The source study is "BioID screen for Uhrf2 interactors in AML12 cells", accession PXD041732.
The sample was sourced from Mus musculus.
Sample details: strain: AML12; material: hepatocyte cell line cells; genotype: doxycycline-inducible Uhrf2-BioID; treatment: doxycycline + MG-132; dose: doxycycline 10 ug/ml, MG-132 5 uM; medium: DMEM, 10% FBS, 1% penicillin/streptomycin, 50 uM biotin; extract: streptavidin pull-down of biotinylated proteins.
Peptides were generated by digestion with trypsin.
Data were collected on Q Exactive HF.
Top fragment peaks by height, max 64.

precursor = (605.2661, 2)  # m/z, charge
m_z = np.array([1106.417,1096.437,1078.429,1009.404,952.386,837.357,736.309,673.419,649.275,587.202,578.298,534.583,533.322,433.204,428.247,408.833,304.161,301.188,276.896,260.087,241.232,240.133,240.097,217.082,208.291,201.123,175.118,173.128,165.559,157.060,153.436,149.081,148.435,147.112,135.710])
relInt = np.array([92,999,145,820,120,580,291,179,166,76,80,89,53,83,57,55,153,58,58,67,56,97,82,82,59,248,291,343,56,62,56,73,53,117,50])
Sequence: ISGDTSSEEER (secure, 99%)
Explained intensity: 75%; Bonds covered: 9 of 10; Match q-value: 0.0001; From protein: Bromodomain and WD repeat-containing protein 1 (Brwd1, Q921C3); Residues: 413-423; Protein's organism: Mus musculus; Neutral mass: 1208.518 Da
Ion assignments: 173.128 is a2; 175.118 is y1; 201.123 is b2; 217.082 is int DT; 240.133 is b3-H2O; 260.087 is int SGD; 304.161 is y2; 433.204 is y3; 649.275 is y5; 736.309 is y6; 837.357 is y7; 952.386 is y8; 1009.404 is y9; 1078.429 is y10-H2O; 1096.437 is y10